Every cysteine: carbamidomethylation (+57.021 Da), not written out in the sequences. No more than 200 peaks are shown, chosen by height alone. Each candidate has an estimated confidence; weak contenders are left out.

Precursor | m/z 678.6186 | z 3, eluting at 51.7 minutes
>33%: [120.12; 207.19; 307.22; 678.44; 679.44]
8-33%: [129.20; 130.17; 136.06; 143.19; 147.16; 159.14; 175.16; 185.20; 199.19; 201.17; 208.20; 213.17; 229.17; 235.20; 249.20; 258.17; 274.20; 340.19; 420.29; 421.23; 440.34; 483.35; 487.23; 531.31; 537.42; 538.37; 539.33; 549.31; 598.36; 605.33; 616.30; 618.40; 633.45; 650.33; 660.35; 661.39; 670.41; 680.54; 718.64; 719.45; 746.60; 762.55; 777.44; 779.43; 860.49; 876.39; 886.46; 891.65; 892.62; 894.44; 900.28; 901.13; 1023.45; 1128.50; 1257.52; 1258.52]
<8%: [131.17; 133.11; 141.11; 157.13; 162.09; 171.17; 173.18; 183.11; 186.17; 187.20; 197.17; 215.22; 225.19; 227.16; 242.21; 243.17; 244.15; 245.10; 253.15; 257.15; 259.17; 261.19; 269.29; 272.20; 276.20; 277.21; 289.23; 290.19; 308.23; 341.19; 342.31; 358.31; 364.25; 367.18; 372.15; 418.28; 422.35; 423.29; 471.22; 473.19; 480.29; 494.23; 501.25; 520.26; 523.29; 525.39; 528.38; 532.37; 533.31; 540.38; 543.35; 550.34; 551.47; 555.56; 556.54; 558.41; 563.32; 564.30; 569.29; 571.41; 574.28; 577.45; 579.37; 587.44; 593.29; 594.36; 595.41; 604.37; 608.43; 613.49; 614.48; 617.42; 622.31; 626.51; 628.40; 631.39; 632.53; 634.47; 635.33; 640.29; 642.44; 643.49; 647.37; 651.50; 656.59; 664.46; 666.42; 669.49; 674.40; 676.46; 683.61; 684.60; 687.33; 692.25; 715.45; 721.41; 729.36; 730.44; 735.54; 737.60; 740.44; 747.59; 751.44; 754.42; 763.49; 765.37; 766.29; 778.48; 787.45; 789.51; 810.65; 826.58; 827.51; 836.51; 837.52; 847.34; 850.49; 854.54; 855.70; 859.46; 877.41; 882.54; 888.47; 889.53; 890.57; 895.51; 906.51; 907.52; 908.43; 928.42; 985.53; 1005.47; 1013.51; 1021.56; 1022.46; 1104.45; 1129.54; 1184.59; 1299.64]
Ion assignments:
147.16  y1 +K
307.22  y2 +C
420.29  y3 +I
549.31  y4 +E
777.44  y6 +VE
906.51  y7 +E
1021.56  y8 +D
1184.59  y9 +Y
1299.64  y10 +D
650.33  y10++
762.55  y12++ +SH
900.28  y14++ +EF
235.20  b2 +SF
364.25  b3 +E
598.36  b5 +FS
1013.51  b8 +HDY
1128.50  b9 +D
1257.52  b10 +E
129.20  y1-H2O
531.31  y4-H2O
660.35  y5-H2O
207.19  a2
120.12  imm. F
136.06  imm. Y
778.48  y6 isotope
1022.46  y8 isotope
1129.54  b9 isotope
1258.52  b10 isotope
Proposed sequence: SFEFSHDYDEVEEICK
Reliability: high, 99%
Modifications: only the fixed ones | Calculated mass: 2032.8360 Da | Mass error: -1.0 ppm | Share of listed intensity explained: 25% | Backbone bonds with an ion: 13 of 15 | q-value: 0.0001 | Measured neutral mass: 2032.834 Da | Order not fixed by the main ion series: S1-F2, V11-E12

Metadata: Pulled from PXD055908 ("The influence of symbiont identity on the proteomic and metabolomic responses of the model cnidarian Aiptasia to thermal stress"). The specimen is from Exaiptasia diaphana. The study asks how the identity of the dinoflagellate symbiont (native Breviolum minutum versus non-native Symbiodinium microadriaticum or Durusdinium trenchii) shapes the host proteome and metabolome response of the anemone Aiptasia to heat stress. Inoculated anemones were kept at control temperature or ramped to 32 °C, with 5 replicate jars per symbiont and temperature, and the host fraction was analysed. Sample conditions: material: host tissue fraction (symbionts removed). Cleavage enzyme: trypsin. The instrument in this experiment was Orbitrap Fusion Lumos; ions were fragmented by HCD. MS2 resolution: low (0.5 m/z tolerance).